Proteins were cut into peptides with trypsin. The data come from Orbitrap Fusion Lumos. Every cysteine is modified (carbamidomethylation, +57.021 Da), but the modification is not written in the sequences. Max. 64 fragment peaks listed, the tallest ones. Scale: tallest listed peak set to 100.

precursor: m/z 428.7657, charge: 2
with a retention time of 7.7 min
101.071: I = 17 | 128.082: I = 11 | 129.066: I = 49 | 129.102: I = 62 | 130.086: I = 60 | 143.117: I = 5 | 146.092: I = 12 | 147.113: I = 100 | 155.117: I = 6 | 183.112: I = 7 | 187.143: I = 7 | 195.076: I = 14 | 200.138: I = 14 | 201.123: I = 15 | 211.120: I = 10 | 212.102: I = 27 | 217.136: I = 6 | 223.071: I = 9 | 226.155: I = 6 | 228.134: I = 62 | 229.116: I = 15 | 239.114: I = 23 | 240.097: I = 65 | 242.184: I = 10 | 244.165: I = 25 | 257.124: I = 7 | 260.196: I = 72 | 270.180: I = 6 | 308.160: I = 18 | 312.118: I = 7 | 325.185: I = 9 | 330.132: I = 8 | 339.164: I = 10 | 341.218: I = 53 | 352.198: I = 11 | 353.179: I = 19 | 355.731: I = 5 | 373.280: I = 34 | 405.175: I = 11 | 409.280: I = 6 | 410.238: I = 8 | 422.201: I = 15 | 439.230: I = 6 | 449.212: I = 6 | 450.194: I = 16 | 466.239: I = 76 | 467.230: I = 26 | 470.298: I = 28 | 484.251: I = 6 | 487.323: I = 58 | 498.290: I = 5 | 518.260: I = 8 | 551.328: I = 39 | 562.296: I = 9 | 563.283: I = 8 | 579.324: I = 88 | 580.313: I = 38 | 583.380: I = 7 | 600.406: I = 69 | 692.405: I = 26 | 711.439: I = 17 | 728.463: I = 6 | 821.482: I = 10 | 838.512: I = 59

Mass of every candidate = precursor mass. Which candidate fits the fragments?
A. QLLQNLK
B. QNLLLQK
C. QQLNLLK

The answer is QQLNLLK, option C.

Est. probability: 99%
Fragment annotation: {"a1": 101.071, "y1-H2O": 129.102, "y1-NH3": 130.086, "y1": 147.113, "internal LN-CO": 200.138, "internal LN": 228.134, "b2-H2O": 239.114, "b2-NH3": 240.097, "y2-H2O": 242.184, "y4²⁺": 244.165, "b2": 257.124, "y2": 260.196, "internal LNL": 341.218, "b3-H2O": 352.198, "b3-NH3": 353.179, "y3": 373.280, "b4-H2O": 466.239, "y4-NH3": 470.298, "b4": 484.251, "y4": 487.323, "b5-H2O": 579.324, "b5-NH3": 580.313, "y5-NH3": 583.380, "y5": 600.406, "b6-H2O": 692.405, "y6-NH3": 711.439, "y6": 728.463}